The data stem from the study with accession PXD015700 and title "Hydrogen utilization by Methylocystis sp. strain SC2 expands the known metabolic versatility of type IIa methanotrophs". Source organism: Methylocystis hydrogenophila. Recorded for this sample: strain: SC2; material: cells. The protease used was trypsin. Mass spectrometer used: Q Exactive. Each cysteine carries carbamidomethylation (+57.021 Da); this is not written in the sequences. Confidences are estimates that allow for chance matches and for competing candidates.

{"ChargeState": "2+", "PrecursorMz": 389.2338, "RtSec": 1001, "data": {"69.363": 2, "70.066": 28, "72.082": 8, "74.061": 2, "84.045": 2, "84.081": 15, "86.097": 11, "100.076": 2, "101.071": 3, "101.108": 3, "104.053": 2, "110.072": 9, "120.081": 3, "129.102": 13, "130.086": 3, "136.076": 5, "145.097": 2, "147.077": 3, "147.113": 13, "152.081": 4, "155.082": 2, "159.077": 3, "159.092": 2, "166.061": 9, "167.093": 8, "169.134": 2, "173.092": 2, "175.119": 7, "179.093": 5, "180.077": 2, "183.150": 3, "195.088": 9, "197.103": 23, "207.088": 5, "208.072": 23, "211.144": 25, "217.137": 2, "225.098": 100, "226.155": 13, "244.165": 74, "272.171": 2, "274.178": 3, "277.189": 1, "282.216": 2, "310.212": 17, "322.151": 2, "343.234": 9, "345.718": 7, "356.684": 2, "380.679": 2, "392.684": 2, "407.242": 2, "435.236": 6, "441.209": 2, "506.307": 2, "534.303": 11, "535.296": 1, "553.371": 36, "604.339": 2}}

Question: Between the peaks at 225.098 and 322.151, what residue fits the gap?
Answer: Difference 97.053, in line with proline (P) (residue mass 97.053).

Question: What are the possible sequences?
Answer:
- SHPLVPK (confidence 99%)

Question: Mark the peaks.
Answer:
m/z 225.10: b2
m/z 244.17: y2
m/z 553.37: y5
m/z 70.07: immonium P
m/z 211.14: int(PL)
m/z 197.10: a2
m/z 310.21: int(PLV)
m/z 84.08: immonium K-NH3
m/z 129.10: y1-H2O
m/z 226.16: y2-H2O
m/z 147.11: y1
m/z 86.10: immonium L/I
m/z 534.30: b5
m/z 110.07: immonium H
m/z 343.23: y3
m/z 72.08: immonium V
m/z 345.72: y6++
m/z 435.24: b4
m/z 207.09: b2-H2O
m/z 101.11: immonium K
m/z 130.09: y1-NH3
m/z 183.15: int(PL-CO)
m/z 506.31: a5
m/z 322.15: b3
m/z 407.24: a4
m/z 277.19: y5++

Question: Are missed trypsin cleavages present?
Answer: It has none.

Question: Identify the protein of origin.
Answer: Carbonic anhydrase (LMG27198_00610, A0A9W6GQH5, Methylocystis echinoides), residues 160 to 166; number of other genes with the same peptide: 1.

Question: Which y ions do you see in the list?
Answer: y1, y2, y3, y5 and y6.

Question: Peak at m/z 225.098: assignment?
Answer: For m/z 225.098, the assignment is b2: the first 2 residues (SH), charge 1+.